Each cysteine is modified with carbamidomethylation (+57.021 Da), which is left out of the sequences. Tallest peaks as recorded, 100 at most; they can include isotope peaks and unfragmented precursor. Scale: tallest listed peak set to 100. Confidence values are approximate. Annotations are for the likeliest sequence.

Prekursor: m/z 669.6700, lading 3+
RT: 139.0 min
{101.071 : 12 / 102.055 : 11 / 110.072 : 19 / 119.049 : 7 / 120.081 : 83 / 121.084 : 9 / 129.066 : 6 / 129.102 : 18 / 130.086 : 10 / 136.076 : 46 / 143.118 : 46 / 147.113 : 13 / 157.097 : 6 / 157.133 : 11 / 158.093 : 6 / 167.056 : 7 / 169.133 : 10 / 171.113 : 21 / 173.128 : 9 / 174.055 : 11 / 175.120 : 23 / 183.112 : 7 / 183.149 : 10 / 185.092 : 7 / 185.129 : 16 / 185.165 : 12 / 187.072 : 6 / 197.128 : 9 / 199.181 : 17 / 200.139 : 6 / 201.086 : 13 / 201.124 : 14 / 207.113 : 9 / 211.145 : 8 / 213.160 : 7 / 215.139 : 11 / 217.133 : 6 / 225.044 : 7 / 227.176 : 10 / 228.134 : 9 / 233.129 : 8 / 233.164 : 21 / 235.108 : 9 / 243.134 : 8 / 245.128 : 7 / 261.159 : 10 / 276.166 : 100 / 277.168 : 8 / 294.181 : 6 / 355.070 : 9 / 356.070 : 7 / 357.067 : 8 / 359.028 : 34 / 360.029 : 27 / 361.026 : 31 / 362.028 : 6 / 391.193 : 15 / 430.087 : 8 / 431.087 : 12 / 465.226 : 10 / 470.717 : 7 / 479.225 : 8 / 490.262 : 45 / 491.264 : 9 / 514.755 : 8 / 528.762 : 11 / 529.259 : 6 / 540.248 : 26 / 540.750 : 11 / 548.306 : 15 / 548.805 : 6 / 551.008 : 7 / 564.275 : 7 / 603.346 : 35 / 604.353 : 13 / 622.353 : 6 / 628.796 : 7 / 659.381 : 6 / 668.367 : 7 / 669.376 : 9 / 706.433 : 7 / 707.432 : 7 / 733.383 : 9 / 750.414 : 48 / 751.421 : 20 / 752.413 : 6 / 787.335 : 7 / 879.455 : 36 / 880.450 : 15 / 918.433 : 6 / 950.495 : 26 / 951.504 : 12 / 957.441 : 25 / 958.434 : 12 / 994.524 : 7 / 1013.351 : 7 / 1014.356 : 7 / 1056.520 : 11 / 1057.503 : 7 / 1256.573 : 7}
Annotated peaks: 175.12 [y1]; 276.17 [y2]; 391.19 [y3]; 490.26 [y4]; 603.35 [y5]; 750.41 [y6]; 879.46 [y7]; 950.50 [y8]; 171.11 [b2]; 957.44 [b9]; 479.23 [b9++]; 1056.52 [b10]; 528.76 [b10++]; 564.28 [b11++]; 1256.57 [b12]; 628.80 [b12++]; 158.09 [y1-NH3]; 733.38 [y6-NH3]; 470.72 [b9-NH3++]; 143.12 [a2]; 173.13 [internal LS-CO]; 183.11 [internal LS-H2O]; 185.17 [internal IV-CO]; 187.07 [internal EG]; 200.14 [internal QV-CO]; 201.09 [internal AE]; 201.12 [internal LS]; 213.16 [internal IV]; 228.13 [internal QV]; 233.16 [internal FI-CO]; 261.16 [internal FI]; 101.07 [imm(Q)]; 102.06 [imm(E)]; 110.07 [imm(H)]; 120.08 [imm(F)]; 121.08 [imm(F) 13C]; 277.17 [y2 13C]; 491.26 [y4 13C]; 604.35 [y5 13C]; 751.42 [y6 13C]; 951.50 [y8 13C]
Best match: GLSEGHTFQVAEFIVDTR isolated at M+1
Confidence: 0.90
Elemental formula: C89H136N24O29
Calculated monoisotopic mass: 2004.9905 Da
Source protein: Filamin-C (FLNC, Q14315)
Protein's organism: Homo sapiens
Measured neutral mass: 2005.988 Da (M+1 peak)

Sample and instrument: The sample was taken from Homo sapiens. Conditions of this sample: material: prostate tissue, FFPE radical prostatectomy; method: Super-SILAC spike-in standard, Q Exactive; extract: whole cell protein extract, FASP digest, SAX fractionation. The peptides come from proteins digested with trypsin. Method used for fragmentation: HCD.